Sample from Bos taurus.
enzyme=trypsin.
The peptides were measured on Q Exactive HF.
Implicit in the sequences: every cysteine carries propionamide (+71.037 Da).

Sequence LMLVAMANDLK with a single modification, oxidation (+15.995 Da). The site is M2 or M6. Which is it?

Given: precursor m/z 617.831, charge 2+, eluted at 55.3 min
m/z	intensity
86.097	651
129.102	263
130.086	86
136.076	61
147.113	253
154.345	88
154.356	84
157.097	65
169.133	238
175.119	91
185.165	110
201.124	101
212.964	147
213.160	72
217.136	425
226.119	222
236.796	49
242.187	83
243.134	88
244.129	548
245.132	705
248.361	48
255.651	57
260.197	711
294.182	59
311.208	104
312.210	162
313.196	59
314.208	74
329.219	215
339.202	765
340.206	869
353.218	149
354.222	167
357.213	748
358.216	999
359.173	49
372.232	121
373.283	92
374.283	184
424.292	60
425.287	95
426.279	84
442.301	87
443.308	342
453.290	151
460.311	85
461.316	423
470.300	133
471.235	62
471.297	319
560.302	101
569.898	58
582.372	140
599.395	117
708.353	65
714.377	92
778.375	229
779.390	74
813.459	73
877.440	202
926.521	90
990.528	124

b2 at 245.132, b3 at 358.216 and y7 at 778.375: consistent with M6, not with M2. LMLVAM(ox)ANDLK, modified at M6.

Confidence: 99%
Ions assigned: 86.10: imm(L/I), 129.10: y1-H2O, 130.09: y1-NH3, 147.11: y1, 185.17: int LV-CO, 213.16: int LV, 217.14: a2, 242.19: y2-H2O, 245.13: b2, 260.20: y2, 340.21: b3-H2O, 357.21: y3-H2O, 358.22: b3, 560.30: y5, 714.38: y7-CH4SO, 778.38: y7, 877.44: y8, 990.53: y9